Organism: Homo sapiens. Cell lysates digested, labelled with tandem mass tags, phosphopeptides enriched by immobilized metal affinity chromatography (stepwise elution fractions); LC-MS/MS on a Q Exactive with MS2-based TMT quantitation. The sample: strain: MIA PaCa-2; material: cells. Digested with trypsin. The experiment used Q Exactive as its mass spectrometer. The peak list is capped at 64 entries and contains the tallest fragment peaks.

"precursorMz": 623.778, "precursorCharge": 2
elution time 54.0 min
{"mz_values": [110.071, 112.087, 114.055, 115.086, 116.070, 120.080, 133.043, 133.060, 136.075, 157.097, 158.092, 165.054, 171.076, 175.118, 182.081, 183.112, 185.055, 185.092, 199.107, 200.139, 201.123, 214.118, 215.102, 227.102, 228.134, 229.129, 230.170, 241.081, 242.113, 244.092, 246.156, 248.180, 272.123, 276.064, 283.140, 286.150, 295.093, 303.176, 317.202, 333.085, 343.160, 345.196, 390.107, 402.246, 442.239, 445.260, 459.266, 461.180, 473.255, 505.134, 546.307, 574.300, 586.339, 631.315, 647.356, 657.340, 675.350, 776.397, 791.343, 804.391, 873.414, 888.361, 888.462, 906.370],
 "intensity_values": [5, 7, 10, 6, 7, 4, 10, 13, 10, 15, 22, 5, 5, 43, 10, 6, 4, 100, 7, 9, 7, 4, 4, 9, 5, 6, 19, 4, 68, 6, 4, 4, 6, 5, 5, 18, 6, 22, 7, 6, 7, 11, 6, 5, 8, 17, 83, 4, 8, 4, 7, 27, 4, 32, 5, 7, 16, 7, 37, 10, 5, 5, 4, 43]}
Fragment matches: 175.118 -> y1 +R; 246.156 -> y2 +A; 303.176 -> y3 +G; 402.246 -> y4 +V; 459.266 -> y5 +G; 631.315 -> y7 +GD; 791.343 -> y8 +C(+57.02); 906.370 -> y9 +D; 114.055 -> b1 +(+42.01)-A; 185.092 -> b2 +A; 242.113 -> b3 +G; 158.092 -> y1-NH3; 229.129 -> y2-NH3; 286.150 -> y3-NH3; 442.239 -> y5-NH3; 888.361 -> y9-H2O; 157.097 -> a2; 214.118 -> a3; 215.102 -> internal-VD; 228.134 -> internal-AGV; 272.123 -> internal-GVD; 276.064 -> internal-DC(+57.02); 333.085 -> internal-DC(+57.02)G; 343.160 -> internal-AGVD; 390.107 -> internal-C(+57.02)GDG; 112.087 -> R-NH3 immonium; 133.043 -> C(cam) immonium
Proposed peptide: (+42.01)-AAGVDC(+57.02)GDGVGAR 99%
Mods: acetylation on the N-terminus and carbamidomethylation on C6 | Molecular formula: C48H79N17O20S | Theoretical neutral mass: 1245.5408 Da | Share of listed intensity explained: 67% | Bonds covered: 11 of 12 | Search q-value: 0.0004 | Species: Homo sapiens | Order taken from the database: G7-D8